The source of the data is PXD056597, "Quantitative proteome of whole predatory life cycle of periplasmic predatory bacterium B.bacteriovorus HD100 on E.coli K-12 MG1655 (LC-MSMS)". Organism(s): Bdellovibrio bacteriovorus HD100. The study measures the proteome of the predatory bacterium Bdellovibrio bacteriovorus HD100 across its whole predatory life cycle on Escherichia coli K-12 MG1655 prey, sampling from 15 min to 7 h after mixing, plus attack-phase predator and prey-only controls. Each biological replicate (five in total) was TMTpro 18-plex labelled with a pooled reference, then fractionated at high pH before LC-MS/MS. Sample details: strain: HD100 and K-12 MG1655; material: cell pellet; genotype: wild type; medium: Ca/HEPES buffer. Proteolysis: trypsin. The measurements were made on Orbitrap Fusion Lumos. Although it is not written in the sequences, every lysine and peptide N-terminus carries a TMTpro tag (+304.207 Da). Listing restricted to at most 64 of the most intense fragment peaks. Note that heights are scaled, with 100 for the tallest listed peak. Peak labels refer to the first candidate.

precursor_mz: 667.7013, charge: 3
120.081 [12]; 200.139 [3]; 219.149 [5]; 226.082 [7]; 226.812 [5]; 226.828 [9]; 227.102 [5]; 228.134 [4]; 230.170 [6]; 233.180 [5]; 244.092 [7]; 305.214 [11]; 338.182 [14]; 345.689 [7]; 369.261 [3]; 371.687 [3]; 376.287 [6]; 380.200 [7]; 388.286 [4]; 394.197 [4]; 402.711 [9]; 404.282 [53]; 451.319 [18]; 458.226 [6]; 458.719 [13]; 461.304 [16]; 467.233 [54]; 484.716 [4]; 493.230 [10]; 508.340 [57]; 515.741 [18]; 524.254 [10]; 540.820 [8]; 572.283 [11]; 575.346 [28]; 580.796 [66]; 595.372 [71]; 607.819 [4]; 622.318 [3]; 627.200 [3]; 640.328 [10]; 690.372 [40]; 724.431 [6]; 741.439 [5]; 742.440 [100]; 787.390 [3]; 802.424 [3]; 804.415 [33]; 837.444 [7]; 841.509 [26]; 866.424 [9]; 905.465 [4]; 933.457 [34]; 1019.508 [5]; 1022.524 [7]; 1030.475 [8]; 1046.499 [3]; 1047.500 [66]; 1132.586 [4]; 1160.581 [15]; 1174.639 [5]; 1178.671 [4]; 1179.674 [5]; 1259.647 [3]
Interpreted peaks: 451.319 is y1 +K | 508.340 is y2 +G | 595.372 is y3 +S | 742.440 is y4 +F | 841.509 is y5 +V | 404.282 is b1 +V | 461.304 is b2 +G | 575.346 is b3 +N | 690.372 is b4 +D | 804.415 is b5 +N | 933.457 is b6 +E | 1047.500 is b7 +N | 1160.581 is b8 +L | 1259.647 is b9 +V | 724.431 is y4-18 | 1179.674 is y8-18 | 787.390 is b5-17 | 1030.475 is b7-17 | 376.287 is a1 | 905.465 is a6 | 1019.508 is a7 | 1132.586 is a8 | 200.139 is int. NL-28 | 226.082 is int. NE-18 | 228.134 is int. NL | 244.092 is int. NE | 120.081 is immonium F | 305.214 is intact tag
Plausible peptides:
1. VGNDNENLVFSGK	0.99
Modified residues: only the fixed ones | Calculated monoisotopic mass: 2000.0824 Da | Bond coverage: 12 of 12 | Species: Bdellovibrio bacteriovorus